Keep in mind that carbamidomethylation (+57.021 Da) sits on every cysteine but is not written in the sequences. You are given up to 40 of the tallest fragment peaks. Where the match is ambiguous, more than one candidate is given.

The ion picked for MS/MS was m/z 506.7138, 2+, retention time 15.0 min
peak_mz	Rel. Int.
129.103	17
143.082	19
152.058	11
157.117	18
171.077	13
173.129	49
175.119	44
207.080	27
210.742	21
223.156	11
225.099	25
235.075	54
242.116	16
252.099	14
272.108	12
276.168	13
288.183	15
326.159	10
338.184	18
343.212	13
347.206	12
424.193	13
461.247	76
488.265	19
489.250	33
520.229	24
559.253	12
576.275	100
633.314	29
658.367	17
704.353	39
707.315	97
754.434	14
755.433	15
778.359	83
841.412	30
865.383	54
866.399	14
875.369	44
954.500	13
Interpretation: M(+15.99)SAMDNATR
Reliability: 99%
Mods: oxidation on M1; Elemental formula: C37H65N13O16S2; Calculated mass: 1011.4114 Da; Error: +1.7 ppm; Bonds covered: 8 of 8; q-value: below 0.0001; From protein: ATP synthase gamma chain (atpG, Q57B87); Protein positions: 249-257; Measured neutral mass: 1011.413 Da; Order not fixed by the main ion series: none
Ions assigned: b2-CH4SO at 171.077, y1 at 175.119, a2 at 207.080, b2 at 235.075, b3-CH4SO at 242.116, y2 at 276.168, y3 at 347.206, y8-H2O++ at 424.193, y4 at 461.247, y5-NH3 at 559.253, y5 at 576.275, y6 at 707.315, y7 at 778.359, y8 at 865.383

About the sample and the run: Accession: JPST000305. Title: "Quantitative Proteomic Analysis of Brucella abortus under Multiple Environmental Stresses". This one is from Brucella abortus. Sample conditions: strain: 104-M; material: cells. The proteins underwent trypsin digestion. What were the spectra measured on? Q Exactive.